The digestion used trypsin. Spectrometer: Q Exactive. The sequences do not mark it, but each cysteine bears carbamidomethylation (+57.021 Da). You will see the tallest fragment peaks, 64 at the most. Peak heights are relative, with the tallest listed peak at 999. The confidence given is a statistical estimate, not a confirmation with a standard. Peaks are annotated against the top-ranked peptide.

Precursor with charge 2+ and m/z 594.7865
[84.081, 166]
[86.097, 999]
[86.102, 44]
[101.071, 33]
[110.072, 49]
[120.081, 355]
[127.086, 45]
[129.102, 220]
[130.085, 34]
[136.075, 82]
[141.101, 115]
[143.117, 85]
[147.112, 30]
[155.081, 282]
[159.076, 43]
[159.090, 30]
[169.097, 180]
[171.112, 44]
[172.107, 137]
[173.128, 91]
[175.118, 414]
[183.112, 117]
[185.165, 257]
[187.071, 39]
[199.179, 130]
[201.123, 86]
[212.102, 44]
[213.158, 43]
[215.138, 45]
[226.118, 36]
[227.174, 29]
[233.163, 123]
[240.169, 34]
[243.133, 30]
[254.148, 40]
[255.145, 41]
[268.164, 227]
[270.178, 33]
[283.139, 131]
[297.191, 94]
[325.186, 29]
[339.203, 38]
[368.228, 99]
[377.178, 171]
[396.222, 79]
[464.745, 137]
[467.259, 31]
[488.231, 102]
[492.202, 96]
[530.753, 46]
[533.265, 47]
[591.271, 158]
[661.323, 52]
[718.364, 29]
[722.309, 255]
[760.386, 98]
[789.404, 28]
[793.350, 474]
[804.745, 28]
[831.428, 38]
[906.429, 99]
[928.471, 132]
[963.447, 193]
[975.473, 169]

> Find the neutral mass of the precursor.
The expression (m/z − 1.00728) × 2 evaluates to 1187.558 Da.

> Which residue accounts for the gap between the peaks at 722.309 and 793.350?
The two peaks differ by 71.041; this matches alanine (A), residue mass 71.037.

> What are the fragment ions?
175.118 y1; 377.178 y3; 492.202 y4; 591.271 y5; 722.309 y6; 793.350 y7; 906.429 y8; 963.447 y9; 530.753 y10^2; 226.118 b3; 283.139 b4; 396.222 b5; 467.259 b6; 101.071 a2; 255.145 a4; 368.228 a5; 127.086 internal-GP-CO; 143.117 internal-GL-CO; 155.081 internal-GP; 171.112 internal-GL; 212.102 internal-GPG; 268.164 internal-PGL; 325.186 internal-GPGL; 339.203 internal-PGLA; 86.097 imm(L/I)

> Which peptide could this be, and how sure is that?
AGPGLAMVDSDR (0.99)

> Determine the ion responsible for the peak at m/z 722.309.
The ion observed at m/z 722.309 is y6. It represents the last 6 residues (MVDSDR), charge 1+.